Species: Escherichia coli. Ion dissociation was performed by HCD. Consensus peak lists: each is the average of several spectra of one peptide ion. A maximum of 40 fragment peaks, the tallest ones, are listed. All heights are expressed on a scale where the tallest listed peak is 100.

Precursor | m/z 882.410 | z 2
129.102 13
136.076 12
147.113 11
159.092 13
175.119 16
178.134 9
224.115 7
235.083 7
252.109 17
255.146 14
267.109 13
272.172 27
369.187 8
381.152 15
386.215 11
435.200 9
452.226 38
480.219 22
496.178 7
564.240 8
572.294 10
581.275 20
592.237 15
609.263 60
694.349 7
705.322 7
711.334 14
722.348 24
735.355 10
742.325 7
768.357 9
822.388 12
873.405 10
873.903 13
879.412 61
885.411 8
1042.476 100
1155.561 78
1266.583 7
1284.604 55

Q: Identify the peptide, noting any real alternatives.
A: LDNHEIYGSYWNPR - 99%

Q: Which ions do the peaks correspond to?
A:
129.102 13 ?
136.076 12 Imm-Y
147.113 11 ?
159.092 13 Imm-W
175.119 16 y1+
178.134 9 ?
224.115 7 NH-CO internal
235.083 7 ?
252.109 17 NH internal
255.146 14 y2-NH3+
267.109 13 HE internal
272.172 27 y2+
369.187 8 y3-NH3+
381.152 15 NHE internal
386.215 11 y3+
435.200 9 ?
452.226 38 a4+
480.219 22 b4+
496.178 7 DNHE internal
564.240 8 ?
572.294 10 y4+
581.275 20 a5+
592.237 15 b5-NH3+
609.263 60 b5+
694.349 7 a6+
705.322 7 b6-NH3+
711.334 14 y11++
722.348 24 b6+
735.355 10 y5+
742.325 7 ?
768.357 9 y12++
822.388 12 y6+
873.405 10 precursor-H2O++
873.903 13 precursor-NH3++
879.412 61 y7+
885.411 8 b7+
1042.476 100 y8+
1155.561 78 y9+
1266.583 7 y10-H2O+
1284.604 55 y10+

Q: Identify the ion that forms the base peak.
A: Identity of m/z 1042.476: y8+ - the last 8 residues (YGSYWNPR), charge 1+.

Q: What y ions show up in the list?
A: y1, y2, y3, y4, y5, y6, y7, y8, y9, y10, y11 and y12.